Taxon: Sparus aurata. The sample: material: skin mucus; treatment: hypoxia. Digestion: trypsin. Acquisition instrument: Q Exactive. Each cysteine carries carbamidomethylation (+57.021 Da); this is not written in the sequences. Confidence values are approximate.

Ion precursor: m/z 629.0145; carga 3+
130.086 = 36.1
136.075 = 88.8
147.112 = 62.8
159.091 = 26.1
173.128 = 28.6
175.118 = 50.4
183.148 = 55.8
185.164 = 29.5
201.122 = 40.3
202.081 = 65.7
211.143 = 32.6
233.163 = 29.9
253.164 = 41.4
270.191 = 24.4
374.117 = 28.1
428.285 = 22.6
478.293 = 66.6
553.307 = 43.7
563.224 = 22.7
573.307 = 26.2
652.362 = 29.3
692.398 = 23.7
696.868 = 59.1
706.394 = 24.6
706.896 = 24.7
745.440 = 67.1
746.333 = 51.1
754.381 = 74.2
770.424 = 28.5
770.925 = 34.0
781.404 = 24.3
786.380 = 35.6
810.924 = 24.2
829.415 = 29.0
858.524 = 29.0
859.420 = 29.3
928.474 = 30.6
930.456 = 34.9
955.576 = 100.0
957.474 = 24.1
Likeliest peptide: LKDEEMLAPILDKLEK - fairly high, 90%
Monoisotopic mass: 1884.0278 Da
Precursor mass error: -3.2 ppm
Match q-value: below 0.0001
Order not fixed by the main ion series: L1-M6, L11-E15
Ion assignments: 147.112 y1; 745.440 y6; 858.524 y7; 955.576 y8; 478.293 y8(2+); 746.333 b6; 859.420 b7; 930.456 b8; 130.086 y1-NH3; 374.117 internal DEE